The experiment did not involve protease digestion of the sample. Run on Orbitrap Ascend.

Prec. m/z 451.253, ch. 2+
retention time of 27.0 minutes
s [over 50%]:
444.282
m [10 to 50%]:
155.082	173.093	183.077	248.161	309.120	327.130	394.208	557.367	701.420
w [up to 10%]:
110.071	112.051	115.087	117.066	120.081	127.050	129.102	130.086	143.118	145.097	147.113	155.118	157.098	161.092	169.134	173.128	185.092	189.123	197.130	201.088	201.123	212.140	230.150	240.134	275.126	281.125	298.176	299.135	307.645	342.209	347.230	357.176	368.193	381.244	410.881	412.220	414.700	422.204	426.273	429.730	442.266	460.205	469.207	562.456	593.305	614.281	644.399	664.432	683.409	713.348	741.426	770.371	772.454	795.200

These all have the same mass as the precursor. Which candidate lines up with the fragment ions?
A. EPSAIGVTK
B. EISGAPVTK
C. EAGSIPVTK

Option: C; peptide: EAGSIPVTK.

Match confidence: high
Matched peaks: y1-H2O (129.102) | y1-NH3 (130.086) | y1 (147.113) | PV-CO internal (169.134) | a2 (173.093) | SI-CO internal (173.128) | b2-H2O (183.077) | PV internal (197.130) | b2 (201.088) | SI internal (201.123) | y2-H2O (230.150) | y2 (248.161) | SIP internal (298.176) | b4-H2O (327.130) | y7-H2O²⁺ (342.209) | y3 (347.230) | y4-H2O (426.273) | y4 (444.282) | y5 (557.367) | y6 (644.399) | y7-H2O (683.409) | y7 (701.420) | y8 (772.454)